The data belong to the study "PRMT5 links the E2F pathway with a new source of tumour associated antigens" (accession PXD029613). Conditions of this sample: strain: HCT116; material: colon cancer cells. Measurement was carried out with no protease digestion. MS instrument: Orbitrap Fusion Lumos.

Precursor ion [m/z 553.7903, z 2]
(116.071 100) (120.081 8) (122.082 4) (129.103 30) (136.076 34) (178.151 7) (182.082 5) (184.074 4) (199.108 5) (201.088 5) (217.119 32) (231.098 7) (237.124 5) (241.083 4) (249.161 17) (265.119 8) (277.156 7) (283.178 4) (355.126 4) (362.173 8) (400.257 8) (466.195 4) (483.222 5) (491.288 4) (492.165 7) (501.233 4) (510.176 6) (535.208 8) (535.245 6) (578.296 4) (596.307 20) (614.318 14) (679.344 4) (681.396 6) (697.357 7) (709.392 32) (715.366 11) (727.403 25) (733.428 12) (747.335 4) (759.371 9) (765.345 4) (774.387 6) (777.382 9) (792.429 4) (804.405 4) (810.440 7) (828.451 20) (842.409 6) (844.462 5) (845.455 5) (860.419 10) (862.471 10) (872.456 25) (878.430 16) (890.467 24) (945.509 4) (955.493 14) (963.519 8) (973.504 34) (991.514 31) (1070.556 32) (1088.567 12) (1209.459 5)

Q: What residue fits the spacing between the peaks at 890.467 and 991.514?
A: gap=101.047; residue=threonine (T); residue mass=101.048

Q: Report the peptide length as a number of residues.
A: The peptide has 9 residues.

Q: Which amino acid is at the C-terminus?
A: Proline (P)

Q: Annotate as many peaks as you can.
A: {"116.071": "y1", "136.076": "imm Y", "973.504": "b8-H2O", "217.119": "y2", "709.392": "b6-H2O", "991.514": "b8", "872.456": "b7-H2O", "727.403": "b6", "890.467": "b7", "596.307": "b5-H2O", "249.161": "int(IY-CO)", "614.318": "b5", "862.471": "a7", "362.173": "y3-H2O", "265.119": "int(YT)", "963.519": "a8", "277.156": "int(IY)", "231.098": "a2", "199.108": "y2-H2O", "483.222": "b4-H2O", "237.124": "int(YT-CO)", "241.083": "b2-H2O", "501.233": "b4", "355.126": "b3-H2O", "491.288": "int(LIYT)"}

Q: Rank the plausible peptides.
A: EENKLIYTP (0.99)